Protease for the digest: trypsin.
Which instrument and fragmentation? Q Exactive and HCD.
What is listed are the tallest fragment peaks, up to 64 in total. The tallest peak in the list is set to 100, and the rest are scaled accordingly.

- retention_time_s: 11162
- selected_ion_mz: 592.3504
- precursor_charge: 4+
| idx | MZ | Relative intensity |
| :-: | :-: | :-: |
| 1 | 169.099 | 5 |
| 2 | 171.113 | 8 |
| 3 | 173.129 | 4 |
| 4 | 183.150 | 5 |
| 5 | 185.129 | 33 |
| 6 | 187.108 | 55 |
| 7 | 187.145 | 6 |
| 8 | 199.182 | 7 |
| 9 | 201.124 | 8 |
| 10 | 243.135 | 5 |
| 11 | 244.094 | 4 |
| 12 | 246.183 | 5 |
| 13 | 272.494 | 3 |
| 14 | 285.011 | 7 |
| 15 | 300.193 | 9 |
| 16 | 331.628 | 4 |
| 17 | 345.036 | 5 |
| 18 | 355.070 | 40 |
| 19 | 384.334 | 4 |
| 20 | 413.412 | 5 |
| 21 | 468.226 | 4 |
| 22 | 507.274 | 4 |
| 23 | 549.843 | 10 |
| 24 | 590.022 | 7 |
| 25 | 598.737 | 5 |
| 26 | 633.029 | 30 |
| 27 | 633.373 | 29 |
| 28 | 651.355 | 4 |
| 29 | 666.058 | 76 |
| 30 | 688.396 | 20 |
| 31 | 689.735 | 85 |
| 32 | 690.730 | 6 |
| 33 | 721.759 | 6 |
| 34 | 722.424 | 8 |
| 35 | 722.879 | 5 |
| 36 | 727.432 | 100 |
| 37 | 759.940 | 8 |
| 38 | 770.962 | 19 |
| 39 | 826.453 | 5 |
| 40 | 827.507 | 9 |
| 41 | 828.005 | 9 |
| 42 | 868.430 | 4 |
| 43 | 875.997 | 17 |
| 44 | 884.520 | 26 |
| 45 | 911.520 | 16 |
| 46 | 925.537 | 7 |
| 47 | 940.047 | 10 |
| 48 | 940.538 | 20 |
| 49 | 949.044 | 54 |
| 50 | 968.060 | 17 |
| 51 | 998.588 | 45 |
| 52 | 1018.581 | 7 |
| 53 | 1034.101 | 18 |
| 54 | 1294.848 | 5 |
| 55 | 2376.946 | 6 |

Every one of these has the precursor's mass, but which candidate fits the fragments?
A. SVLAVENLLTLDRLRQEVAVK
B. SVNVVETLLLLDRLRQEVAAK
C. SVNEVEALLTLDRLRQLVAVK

A, namely SVLAVENLLTLDRLRQEVAVK. Matches among the b and y ions: 17 for A, 3 for B and 3 for C.

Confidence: 0.99
Fragment assignments:
ion	m/z
b2-H2O	169.099
int. AV	171.113
int. LA	185.129
b2	187.108
int. EN	244.094
y2	246.183
b3	300.193
y9++	549.843
y15+++	590.022
y16+++	633.029
y17+++	666.058
y18+++	689.735
y19+++	727.432
y13++	770.962
b8	826.453
y14++	827.507
y14++ isotope	828.005
y15-NH3++	875.997
y15++	884.520
b16++	911.520
y8-NH3	925.537
y16-H2O++	940.047
y16-NH3++	940.538
y16++	949.044
y17++	998.588
y18++	1034.101